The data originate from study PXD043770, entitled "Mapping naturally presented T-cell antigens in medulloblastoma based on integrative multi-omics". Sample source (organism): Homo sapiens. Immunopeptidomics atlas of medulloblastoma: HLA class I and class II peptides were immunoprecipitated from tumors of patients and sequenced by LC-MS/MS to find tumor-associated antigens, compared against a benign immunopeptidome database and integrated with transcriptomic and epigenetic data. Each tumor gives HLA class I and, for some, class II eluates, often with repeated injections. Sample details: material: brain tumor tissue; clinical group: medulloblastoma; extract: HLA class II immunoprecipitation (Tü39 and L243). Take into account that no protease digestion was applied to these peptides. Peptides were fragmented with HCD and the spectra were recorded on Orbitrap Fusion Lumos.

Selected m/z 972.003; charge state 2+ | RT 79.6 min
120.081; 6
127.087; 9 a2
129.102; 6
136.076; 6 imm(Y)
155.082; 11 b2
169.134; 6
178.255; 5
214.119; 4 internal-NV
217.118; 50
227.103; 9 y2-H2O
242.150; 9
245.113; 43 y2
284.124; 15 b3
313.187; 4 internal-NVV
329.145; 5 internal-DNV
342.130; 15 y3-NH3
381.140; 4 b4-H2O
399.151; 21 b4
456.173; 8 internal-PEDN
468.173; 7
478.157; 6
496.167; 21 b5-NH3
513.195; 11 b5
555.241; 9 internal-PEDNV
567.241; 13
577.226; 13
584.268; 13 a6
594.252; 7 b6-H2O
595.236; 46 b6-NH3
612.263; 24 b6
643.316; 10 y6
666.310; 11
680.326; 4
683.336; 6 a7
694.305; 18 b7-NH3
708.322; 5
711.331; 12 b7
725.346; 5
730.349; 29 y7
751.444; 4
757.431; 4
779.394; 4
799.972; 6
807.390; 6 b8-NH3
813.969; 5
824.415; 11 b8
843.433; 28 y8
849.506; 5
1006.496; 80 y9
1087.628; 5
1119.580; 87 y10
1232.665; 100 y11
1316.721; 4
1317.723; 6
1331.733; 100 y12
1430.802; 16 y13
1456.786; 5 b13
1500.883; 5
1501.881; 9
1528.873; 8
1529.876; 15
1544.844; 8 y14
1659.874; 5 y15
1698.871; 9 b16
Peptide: GPEDNVVIIYLSRAGNPE
P(correct): 90%
Lower-ranked matches: none in contention
Modifications: none
Taxon: Homo sapiens
Measured neutral mass: 1941.991 Da